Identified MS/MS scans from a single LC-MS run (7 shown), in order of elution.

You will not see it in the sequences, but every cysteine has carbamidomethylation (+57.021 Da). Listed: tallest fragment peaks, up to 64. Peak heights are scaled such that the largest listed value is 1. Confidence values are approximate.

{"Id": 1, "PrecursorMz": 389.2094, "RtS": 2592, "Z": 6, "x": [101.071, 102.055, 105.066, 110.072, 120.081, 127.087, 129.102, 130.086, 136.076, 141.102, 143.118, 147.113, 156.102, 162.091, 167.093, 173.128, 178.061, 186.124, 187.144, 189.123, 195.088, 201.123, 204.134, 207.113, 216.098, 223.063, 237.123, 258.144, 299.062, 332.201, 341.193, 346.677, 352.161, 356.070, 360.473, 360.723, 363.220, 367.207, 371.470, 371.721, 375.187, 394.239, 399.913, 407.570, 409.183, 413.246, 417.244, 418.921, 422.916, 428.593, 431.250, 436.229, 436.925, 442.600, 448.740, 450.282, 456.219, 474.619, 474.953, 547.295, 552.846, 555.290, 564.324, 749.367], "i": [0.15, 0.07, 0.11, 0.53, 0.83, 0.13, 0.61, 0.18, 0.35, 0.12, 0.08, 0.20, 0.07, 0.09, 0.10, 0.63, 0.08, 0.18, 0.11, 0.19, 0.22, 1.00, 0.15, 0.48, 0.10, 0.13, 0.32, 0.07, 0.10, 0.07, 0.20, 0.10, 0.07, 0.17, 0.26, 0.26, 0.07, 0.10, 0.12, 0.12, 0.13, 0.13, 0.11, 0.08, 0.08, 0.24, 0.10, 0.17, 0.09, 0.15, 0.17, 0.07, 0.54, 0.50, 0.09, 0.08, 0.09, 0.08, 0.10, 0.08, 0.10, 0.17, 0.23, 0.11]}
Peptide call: TYVRDKPHVNVGTIGHVDHGK via the M+1 peak
Conf.: good, 90%
Interpreted peaks: [(129.102, "y1-H2O"), (110.072, "immonium H"), (136.076, "immonium Y"), (237.123, "a2"), (341.193, "y3"), (147.113, "y1"), (130.086, "y1-NH3"), (186.124, "y2-H2O"), (555.290, "y5"), (204.134, "y2"), (375.187, "y7^2"), (749.367, "y7"), (346.677, "y6^2"), (456.219, "y4")]

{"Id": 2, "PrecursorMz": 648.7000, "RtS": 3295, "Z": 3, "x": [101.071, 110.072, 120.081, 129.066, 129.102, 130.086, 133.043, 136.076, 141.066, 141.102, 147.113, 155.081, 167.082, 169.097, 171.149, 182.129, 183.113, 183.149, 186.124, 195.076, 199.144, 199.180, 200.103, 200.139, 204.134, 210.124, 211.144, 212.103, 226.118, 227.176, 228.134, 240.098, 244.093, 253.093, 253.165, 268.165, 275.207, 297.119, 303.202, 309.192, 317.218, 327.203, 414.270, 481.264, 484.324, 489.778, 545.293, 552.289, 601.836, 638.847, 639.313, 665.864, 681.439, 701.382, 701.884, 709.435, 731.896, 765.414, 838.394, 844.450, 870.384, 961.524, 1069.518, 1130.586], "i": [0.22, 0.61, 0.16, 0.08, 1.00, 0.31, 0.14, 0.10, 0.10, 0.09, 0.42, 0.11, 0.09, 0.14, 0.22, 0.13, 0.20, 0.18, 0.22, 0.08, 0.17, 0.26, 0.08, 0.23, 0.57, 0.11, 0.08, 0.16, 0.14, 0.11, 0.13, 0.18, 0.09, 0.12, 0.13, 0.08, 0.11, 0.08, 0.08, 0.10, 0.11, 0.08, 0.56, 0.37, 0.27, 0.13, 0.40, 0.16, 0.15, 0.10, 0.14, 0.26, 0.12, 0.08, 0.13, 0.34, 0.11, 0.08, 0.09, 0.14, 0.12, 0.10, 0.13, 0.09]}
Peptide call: LRLTPQHDQIQAQPLGK via the M+1 peak
Conf.: firm, 99%
Interpreted peaks: [(129.102, "y1-H2O"), (110.072, "immonium H"), (204.134, "y2"), (414.270, "y4"), (147.113, "y1"), (545.293, "b9^2"), (481.264, "b8^2"), (709.435, "b6"), (130.086, "y1-NH3"), (484.324, "b4"), (665.864, "b11^2"), (186.124, "y2-H2O"), (101.071, "immonium Q"), (183.149, "int(PL-CO)"), (601.836, "b10^2"), (226.118, "int(PQ)"), (701.884, "b12^2 isotope"), (253.165, "b2-NH3"), (253.093, "int(HD)"), (681.439, "a6"), (317.218, "y3"), (961.524, "b8"), (244.093, "int(DQ)"), (701.382, "b12^2"), (765.414, "b13^2"), (211.144, "int(PL)"), (268.165, "int(PLG)"), (200.103, "int(QA)")]

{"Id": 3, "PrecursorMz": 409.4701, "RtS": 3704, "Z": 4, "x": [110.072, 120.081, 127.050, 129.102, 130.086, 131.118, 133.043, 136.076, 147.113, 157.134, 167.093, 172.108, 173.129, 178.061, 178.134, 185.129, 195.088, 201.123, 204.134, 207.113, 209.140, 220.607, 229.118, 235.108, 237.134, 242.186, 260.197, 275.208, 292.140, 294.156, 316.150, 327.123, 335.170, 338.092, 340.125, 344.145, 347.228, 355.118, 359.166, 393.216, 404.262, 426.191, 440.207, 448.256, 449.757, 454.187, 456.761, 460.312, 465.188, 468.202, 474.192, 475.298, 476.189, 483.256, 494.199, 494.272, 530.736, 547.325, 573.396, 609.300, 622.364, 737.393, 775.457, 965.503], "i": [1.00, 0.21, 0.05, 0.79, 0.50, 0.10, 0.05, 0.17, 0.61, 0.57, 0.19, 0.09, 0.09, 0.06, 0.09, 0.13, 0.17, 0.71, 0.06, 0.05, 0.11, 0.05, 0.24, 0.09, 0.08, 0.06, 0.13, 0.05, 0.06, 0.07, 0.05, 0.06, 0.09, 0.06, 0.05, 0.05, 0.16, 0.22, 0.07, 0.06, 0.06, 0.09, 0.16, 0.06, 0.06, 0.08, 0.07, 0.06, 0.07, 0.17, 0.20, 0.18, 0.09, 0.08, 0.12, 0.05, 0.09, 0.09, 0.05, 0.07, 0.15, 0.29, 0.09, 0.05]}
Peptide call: LCGHVPGHSDILSLK via the M+2 peak
Conf.: firm, 99%
Interpreted peaks: [(110.072, "immonium H"), (129.102, "y1-H2O"), (147.113, "y1"), (130.086, "y1-NH3"), (355.118, "int(CGH)"), (468.202, "b4"), (347.228, "y3"), (440.207, "a4"), (260.197, "y2"), (494.199, "int(PGHSD)"), (530.736, "b10^2"), (775.457, "y7"), (454.187, "int(CGHV)"), (456.761, "y8^2"), (294.156, "int(GHV)"), (292.140, "int(PGH)"), (242.186, "y2-H2O"), (460.312, "y4"), (316.150, "int(SDI)"), (573.396, "y5"), (133.043, "immonium C(cam)"), (340.125, "int(HSD)")]

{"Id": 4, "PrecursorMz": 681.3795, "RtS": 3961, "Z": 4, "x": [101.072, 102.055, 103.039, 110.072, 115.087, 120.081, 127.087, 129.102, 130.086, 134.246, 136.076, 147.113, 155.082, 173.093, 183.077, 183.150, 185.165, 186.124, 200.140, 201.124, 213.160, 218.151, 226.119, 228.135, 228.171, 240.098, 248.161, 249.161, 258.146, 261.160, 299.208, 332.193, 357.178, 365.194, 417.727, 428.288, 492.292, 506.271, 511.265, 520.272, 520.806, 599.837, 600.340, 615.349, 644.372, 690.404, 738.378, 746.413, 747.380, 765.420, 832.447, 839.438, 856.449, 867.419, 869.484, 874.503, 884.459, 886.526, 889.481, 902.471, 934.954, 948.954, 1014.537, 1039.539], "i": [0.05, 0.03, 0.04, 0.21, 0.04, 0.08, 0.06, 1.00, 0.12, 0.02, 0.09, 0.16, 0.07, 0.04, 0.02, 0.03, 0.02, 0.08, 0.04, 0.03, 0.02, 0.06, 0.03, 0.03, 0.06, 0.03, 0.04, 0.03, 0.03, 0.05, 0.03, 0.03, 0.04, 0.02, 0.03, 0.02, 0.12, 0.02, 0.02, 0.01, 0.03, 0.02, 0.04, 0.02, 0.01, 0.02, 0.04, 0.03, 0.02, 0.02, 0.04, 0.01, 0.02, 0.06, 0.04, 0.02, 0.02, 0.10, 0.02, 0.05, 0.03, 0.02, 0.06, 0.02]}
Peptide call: VKAEGPGLNRTGVELGKPTHFTVNAK via the M+2 peak
Conf.: good, 90%
Interpreted peaks: [(129.102, "y1-H2O"), (110.072, "immonium H"), (147.113, "y1"), (130.086, "y1-NH3"), (120.081, "immonium F"), (218.151, "y2"), (1014.537, "y9"), (228.171, "b2"), (200.140, "y2-H2O"), (332.193, "y3"), (201.124, "y2-NH3"), (299.208, "b3"), (258.146, "y5-NH3^2"), (102.055, "immonium E")]

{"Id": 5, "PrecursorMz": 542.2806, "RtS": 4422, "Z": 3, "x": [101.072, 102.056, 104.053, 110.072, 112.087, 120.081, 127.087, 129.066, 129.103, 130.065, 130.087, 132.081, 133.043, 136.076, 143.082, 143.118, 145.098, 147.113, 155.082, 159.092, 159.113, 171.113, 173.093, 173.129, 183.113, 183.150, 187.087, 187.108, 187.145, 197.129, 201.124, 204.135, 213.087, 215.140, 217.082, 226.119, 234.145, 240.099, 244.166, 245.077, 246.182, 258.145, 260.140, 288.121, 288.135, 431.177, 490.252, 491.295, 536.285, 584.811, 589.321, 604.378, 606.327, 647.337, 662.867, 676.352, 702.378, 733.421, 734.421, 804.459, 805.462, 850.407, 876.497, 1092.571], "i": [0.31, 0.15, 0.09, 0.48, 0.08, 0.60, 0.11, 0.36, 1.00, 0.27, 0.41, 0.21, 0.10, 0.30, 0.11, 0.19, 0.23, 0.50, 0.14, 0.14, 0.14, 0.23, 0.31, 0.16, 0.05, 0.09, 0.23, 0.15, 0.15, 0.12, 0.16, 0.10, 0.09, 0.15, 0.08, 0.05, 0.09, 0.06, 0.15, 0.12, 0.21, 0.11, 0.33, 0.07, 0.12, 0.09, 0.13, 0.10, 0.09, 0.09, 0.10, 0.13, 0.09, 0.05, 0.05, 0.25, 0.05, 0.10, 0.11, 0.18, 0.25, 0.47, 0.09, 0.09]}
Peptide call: TWTAADTAAEITRSK via the M+3 peak
Conf.: firm, 98%
Interpreted peaks: [(129.103, "y1-H2O"), (147.113, "y1"), (130.087, "y1-NH3"), (260.140, "a2"), (805.462, "y7 isotope"), (804.459, "y7"), (102.056, "immonium E"), (159.092, "immonium W"), (604.378, "y5"), (288.135, "b2"), (734.421, "y6 isotope"), (733.421, "y6"), (491.295, "y4"), (234.145, "y2"), (112.087, "immonium R-NH3")]
Probable second peptide in the scan: GGIRYSTDVSVDEVK, 3+, precursor 542.28. Ions: y2 246.182, y4 490.252, y5 589.321, y6 676.352, b8 850.407

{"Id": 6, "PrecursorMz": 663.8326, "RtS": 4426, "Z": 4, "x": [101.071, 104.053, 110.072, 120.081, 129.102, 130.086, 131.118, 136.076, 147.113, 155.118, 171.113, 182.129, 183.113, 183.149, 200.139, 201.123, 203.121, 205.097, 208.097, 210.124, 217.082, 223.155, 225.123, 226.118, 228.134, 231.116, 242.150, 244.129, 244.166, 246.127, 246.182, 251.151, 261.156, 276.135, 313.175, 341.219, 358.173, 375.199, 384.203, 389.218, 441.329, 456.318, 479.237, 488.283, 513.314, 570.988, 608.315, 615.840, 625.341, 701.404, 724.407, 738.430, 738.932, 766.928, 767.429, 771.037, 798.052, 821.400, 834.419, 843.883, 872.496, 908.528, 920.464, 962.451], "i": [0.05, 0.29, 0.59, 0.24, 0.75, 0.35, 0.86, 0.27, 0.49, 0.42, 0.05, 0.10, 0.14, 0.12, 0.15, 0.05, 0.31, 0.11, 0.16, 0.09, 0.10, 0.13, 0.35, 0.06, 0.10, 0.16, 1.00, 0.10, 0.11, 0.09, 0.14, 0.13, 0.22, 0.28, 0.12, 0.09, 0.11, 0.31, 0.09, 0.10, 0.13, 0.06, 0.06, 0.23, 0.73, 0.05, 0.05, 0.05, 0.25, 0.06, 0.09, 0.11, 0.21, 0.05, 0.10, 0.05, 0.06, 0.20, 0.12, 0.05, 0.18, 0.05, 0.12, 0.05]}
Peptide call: LQVMANSRNYKSEEEFVHINNK via the M+2 peak
Conf.: good, 85%
Interpreted peaks: [(242.150, "b2"), (129.102, "y1-H2O"), (110.072, "immonium H"), (147.113, "y1"), (130.086, "y1-NH3"), (225.123, "b2-NH3"), (375.199, "y3"), (203.121, "int(VM-CO)"), (104.053, "immonium M"), (136.076, "immonium Y"), (625.341, "y5"), (120.081, "immonium F"), (488.283, "y4"), (261.156, "y2"), (231.116, "int(VM)"), (200.139, "int(QV-CO)"), (223.155, "int(HI-CO)"), (251.151, "int(HI)"), (313.175, "y5^2"), (358.173, "y3-NH3"), (244.129, "y2-NH3"), (217.082, "int(SE)"), (228.134, "int(QV)"), (384.203, "int(FVH)"), (724.407, "y6"), (341.219, "b3"), (479.237, "int(HINN)"), (608.315, "y5-NH3"), (101.071, "immonium Q")]

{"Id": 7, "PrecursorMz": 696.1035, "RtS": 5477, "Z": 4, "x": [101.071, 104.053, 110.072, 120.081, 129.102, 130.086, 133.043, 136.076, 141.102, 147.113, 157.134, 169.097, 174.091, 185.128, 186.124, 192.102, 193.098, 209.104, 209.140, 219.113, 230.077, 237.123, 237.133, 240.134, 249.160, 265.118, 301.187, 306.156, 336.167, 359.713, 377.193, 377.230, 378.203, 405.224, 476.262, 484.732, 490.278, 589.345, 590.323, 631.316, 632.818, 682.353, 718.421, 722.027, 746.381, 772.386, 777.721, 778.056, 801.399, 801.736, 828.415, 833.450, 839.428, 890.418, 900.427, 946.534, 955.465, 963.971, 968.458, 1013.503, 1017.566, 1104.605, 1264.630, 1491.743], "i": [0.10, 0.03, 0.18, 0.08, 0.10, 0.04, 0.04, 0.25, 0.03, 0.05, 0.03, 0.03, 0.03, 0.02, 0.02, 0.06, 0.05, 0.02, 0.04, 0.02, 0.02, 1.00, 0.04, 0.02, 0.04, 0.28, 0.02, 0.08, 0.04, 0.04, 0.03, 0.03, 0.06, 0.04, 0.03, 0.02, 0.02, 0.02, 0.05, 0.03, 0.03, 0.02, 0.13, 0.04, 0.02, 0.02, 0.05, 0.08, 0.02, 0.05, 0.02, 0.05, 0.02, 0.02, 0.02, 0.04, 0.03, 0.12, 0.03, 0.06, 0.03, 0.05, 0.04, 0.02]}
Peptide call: TYLAPAHVGSGAYGAVCSAIDKRTGEK via the M+2 peak
Conf.: firm, 99%
Interpreted peaks: [(237.123, "a2"), (265.118, "b2"), (136.076, "immonium Y"), (110.072, "immonium H"), (718.421, "y6"), (963.971, "y19^2"), (129.102, "y1-H2O"), (306.156, "int(PAH)"), (778.056, "y23^3 isotope"), (378.203, "b3"), (1013.503, "y20^2"), (1104.605, "y10"), (801.736, "y24^3 isotope"), (833.450, "y7"), (147.113, "y1"), (590.323, "y5"), (777.721, "y23^3"), (405.224, "int(PAHV)"), (237.133, "int(HV)"), (359.713, "y6^2"), (1264.630, "y11"), (133.043, "immonium C(cam)"), (209.140, "int(HV-CO)"), (946.534, "y8"), (130.086, "y1-NH3"), (632.818, "y11^2"), (1017.566, "y9"), (157.134, "int(LA-CO)"), (169.097, "int(AP)"), (141.102, "int(AP-CO)"), (377.193, "int(APAH)"), (746.381, "y14^2"), (209.104, "y4-NH3^2"), (185.128, "int(LA)"), (682.353, "y12^2"), (240.134, "int(APA)"), (801.399, "y24^3")]

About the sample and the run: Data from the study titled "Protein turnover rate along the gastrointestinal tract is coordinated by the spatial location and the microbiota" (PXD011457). The specimen is from Mus musculus. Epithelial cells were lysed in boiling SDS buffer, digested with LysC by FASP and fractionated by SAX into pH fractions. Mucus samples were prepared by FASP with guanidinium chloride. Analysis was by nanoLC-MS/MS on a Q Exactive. Sample conditions: fraction: SAX fraction pH 11. Fragmented using HCD.